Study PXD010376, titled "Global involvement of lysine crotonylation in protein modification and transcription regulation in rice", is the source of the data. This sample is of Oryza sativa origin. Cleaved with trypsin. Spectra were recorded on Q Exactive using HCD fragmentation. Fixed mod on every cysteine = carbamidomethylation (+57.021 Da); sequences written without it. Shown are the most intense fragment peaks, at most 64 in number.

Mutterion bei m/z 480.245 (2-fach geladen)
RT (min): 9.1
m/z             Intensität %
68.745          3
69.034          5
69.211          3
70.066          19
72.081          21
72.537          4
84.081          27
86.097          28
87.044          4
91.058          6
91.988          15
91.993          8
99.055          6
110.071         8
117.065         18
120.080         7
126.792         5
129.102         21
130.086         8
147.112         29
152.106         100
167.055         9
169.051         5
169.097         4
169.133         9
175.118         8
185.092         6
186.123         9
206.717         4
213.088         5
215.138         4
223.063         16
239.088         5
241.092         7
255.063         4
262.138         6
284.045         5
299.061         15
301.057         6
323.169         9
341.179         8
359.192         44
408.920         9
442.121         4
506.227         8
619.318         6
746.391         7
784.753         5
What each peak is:
- y1, 147.112
- y2, 262.138
- y3, 359.192
- y4, 506.227
- y5, 619.318
- b3, 341.179
- y1-H2O, 129.102
- y1-NH3, 130.086
- b3-H2O, 323.169
- a2, 117.065
- Imm-P, 70.066
- Imm-K-NH3, 84.081
- Imm-L/I, 86.097
Proposed peptide: GSK[+68.0262]LM[+15.9949]PDK (0.85)
PTMs: crotonylation on K3 and oxidation on M5 | Theoretical neutral mass: 958.4794 Da | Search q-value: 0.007 | Precursor neutral mass: 958.475 Da | Order taken from the database: G1-K3